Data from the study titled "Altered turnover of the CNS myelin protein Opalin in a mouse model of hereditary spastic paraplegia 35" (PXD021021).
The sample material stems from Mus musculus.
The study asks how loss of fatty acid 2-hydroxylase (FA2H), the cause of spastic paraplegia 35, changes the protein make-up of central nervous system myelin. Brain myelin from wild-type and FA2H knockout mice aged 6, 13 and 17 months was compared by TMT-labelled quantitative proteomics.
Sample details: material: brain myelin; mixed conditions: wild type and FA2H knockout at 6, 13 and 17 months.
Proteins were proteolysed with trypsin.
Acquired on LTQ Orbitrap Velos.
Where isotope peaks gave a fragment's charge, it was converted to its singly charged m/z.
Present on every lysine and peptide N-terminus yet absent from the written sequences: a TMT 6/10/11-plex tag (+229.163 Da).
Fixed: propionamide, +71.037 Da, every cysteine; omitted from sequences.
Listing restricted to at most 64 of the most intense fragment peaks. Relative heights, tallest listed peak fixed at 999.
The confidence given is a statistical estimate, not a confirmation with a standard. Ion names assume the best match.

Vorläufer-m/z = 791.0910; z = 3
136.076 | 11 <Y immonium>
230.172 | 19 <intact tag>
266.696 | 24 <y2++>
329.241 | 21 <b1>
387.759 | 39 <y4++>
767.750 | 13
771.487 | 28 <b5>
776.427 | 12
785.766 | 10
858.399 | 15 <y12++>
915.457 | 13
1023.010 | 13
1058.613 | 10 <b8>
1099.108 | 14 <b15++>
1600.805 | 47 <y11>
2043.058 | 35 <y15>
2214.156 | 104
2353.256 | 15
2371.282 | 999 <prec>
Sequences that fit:
- VTLLDGTEYSCDLEKR (confidence 90%)
Monoisotopic mass: 2370.2507 Da | Intensity explained: 87% | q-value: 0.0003 | Species: Mus musculus | Observed mass: 2370.251 Da